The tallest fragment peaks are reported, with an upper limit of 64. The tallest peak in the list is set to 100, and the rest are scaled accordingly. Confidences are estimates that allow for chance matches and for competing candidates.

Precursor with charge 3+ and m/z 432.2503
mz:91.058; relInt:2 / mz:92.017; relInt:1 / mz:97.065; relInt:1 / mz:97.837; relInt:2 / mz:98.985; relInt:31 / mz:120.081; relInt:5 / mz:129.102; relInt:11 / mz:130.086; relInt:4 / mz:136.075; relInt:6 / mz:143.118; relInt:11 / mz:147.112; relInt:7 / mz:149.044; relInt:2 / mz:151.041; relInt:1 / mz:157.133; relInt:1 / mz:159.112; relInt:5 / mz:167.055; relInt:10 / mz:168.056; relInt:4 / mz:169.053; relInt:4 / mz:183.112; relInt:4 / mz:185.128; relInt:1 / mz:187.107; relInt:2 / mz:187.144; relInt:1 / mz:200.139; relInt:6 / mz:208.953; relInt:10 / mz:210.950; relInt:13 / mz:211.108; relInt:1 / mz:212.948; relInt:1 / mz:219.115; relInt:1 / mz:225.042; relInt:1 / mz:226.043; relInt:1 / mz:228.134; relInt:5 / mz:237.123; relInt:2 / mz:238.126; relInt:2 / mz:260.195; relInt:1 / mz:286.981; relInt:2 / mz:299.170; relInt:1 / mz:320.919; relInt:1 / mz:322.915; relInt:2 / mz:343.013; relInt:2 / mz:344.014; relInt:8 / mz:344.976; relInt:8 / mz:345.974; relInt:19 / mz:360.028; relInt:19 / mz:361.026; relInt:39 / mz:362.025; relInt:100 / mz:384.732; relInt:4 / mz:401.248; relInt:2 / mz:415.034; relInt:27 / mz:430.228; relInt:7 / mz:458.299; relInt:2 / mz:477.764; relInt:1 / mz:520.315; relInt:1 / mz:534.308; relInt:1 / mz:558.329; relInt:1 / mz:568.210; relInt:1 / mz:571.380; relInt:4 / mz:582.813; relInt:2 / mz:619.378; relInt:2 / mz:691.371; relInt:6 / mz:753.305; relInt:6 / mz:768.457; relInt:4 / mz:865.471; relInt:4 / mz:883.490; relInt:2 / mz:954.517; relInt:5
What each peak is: {"147.112": "y1", "430.228": "y4", "558.329": "y5", "768.457": "y7", "384.732": "y7^2", "883.490": "y8", "954.517": "y9", "477.764": "y9^2", "534.308": "y10^2", "228.134": "b2", "129.102": "y1-18", "130.086": "y1-17", "865.471": "y8-18", "582.813": "y11-17^2", "211.108": "b2-17", "200.139": "a2"}
Putative IDs:
1. INLAS[Formyl]PLKPGEK | 40%
Neutral mass: 1293.729 Da

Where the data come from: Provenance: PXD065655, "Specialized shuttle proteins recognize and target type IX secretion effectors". The sample under study is from Flavobacterium johnsoniae. Recorded for this sample: strain: CJ1827 (streptomycin-resistant derivative of ATCC 17061); material: cell lysate; medium: Casitone Yeast Extract (CYE); extract: anti-GFP co-immunoprecipitation after DSSO cross-linking. The digestion used trypsin. The mass spectrometer was Q Exactive Plus. Multiply charged fragments may be listed at their singly charged m/z, since the data were charge-deconvoluted.